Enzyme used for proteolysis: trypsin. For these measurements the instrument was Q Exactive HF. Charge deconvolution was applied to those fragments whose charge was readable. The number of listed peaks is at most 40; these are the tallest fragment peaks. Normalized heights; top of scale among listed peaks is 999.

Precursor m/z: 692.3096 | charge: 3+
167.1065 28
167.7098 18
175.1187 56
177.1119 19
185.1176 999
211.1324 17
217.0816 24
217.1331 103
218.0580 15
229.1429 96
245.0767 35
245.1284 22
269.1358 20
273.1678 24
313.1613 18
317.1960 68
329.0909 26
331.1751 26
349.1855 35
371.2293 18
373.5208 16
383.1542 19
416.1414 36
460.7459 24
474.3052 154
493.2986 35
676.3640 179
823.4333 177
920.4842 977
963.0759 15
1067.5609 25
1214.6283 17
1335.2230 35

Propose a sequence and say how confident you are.
DENGVEGC(+57.02)FFPFSDLSVR
Confidence: 99%

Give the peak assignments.
175.1187 y(1) | 474.3052 y(4) | 676.3640 y(6) | 823.4333 y(7) | 920.4842 y(8) | 460.7459 y(8)++ | 1067.5609 y(9) | 1214.6283 y(10) | 245.0767 b(2) | 416.1414 b(4) | 229.1429 y(4)-NH3++ | 217.0816 a(2) | 217.1331 int FP-CO | 218.0580 int GC(+57.02) | 245.1284 int FP